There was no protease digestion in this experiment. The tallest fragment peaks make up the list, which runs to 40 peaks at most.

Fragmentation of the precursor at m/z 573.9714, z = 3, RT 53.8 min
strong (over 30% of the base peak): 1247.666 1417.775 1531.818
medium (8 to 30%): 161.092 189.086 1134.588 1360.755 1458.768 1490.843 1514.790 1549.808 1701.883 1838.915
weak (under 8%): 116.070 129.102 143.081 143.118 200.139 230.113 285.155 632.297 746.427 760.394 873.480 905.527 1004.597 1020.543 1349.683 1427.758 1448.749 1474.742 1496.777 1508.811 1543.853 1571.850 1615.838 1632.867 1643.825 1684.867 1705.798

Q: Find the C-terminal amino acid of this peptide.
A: The residue is alanine (A).

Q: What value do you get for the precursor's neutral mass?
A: Result 1718.892 Da; calc: (m/z − 1.00728) × 3.

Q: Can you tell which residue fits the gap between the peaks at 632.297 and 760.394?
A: Peak-to-peak difference 128.097; matches lysine (K), residue mass 128.095.

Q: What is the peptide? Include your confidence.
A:
  STNGLINFIKQEREA, 99%

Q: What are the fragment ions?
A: 632.297 = y5; 760.394 = y6; 873.480 = y7; 1020.543 = y8; 1134.588 = y9; 1247.666 = y10; 1360.755 = y11; 1417.775 = y12; 1531.818 = y13; 1632.867 = y14; 189.086 = b2; 1514.790 = y13-NH3; 1615.838 = y14-NH3; 161.092 = a2; 285.155 = internal-NGL

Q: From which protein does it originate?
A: Glucose-6-phosphate isomerase (GPI, Q3ZBD7), residues 541 to 555.

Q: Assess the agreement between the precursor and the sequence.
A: The mass error is -1.6 ppm, as the calculated m/z is 573.9723.

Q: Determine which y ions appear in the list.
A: y5, y6, y7, y8, y9, y10, y11, y12, y13 and y14.

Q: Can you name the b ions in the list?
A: b2.